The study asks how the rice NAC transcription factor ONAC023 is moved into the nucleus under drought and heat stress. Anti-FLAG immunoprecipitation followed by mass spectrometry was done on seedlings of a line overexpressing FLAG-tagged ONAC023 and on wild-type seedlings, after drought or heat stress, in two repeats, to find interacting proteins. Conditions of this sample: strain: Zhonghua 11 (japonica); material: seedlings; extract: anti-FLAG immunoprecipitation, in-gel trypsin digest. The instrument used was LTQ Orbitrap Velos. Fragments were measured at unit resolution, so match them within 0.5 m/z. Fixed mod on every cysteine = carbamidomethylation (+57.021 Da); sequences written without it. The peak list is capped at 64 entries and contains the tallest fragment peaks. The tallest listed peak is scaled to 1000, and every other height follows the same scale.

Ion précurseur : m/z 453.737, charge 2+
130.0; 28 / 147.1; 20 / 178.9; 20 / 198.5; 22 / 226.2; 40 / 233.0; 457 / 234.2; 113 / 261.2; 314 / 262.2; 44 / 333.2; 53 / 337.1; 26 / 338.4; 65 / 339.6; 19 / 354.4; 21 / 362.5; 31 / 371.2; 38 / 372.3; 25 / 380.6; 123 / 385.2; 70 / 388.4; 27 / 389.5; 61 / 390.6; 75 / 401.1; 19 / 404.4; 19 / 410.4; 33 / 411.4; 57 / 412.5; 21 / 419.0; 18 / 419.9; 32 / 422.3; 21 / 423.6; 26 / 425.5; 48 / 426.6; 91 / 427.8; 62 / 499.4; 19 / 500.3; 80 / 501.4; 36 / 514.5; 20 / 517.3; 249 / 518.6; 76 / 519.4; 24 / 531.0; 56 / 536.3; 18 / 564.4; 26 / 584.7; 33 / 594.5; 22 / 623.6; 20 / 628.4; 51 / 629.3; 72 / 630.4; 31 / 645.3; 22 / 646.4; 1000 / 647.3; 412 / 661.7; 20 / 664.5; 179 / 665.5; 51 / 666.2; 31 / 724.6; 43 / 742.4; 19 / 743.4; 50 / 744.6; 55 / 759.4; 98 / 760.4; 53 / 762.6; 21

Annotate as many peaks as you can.
y1 +K 147.1 | y4 +QKN 517.3 | y5 +E 646.4 | y6 +L 759.4 | b6-NH3 743.4 | a2 233.0 | y2 or b2 261.2 | y6^2 or b6^2 380.6 | b4-H2O or y4-NH3 500.3 | y5 iso1 647.3

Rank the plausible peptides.
#1 M[Oxidation]LEQKNK (99%)